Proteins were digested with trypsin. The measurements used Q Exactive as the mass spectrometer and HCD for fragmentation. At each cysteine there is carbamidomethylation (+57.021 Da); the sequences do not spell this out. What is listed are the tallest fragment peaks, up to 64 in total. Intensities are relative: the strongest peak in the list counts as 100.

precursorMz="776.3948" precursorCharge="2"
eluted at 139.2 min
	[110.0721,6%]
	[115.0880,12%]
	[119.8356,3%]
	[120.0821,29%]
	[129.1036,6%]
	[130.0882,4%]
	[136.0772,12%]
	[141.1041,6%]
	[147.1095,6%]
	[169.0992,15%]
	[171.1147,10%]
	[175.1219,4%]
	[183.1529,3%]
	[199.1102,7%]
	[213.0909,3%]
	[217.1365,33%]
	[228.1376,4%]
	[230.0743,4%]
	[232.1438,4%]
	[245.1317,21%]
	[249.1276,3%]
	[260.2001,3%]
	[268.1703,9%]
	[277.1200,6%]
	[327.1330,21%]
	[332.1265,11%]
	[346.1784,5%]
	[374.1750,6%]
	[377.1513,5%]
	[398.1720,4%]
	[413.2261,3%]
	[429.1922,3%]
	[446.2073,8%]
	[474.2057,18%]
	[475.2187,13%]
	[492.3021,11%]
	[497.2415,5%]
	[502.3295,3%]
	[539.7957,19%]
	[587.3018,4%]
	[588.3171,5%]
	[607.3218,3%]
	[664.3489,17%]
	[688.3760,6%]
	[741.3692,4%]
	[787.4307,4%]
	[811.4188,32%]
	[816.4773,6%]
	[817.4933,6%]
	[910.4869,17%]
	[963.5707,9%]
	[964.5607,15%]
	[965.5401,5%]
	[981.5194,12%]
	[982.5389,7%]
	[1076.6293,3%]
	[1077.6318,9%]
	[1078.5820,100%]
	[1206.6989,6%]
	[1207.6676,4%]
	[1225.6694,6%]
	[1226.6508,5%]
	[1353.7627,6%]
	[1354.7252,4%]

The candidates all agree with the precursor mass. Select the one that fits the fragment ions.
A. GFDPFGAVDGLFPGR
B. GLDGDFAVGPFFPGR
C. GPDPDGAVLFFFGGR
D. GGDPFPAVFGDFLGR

D, which is GGDPFPAVFGDFLGR. b and y ions with a match: 2 for A, 3 for B, 2 for C and 14 for D.

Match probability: 0.99
Annotated peaks:
m/z 175.1219: y(1)+
m/z 232.1438: y(2)+
m/z 492.3021: y(4)+
m/z 607.3218: y(5)+
m/z 664.3489: y(6)+
m/z 811.4188: y(7)+
m/z 910.4869: y(8)+
m/z 981.5194: y(9)+
m/z 1078.5820: y(10)+
m/z 539.7957: y(10)++
m/z 1225.6694: y(11)+
m/z 230.0743: b(3)+
m/z 327.1330: b(4)+
m/z 474.2057: b(5)+
m/z 741.3692: b(8)+
m/z 446.2073: a(5)+
m/z 141.1041: internal PA-CO
m/z 169.0992: internal PA
m/z 171.1147: internal AV
m/z 213.0909: internal DP
m/z 217.1365: internal PF-CO
m/z 245.1317: internal PF
m/z 268.1703: internal PAV
m/z 413.2261: internal PFPA
m/z 120.0821: F immonium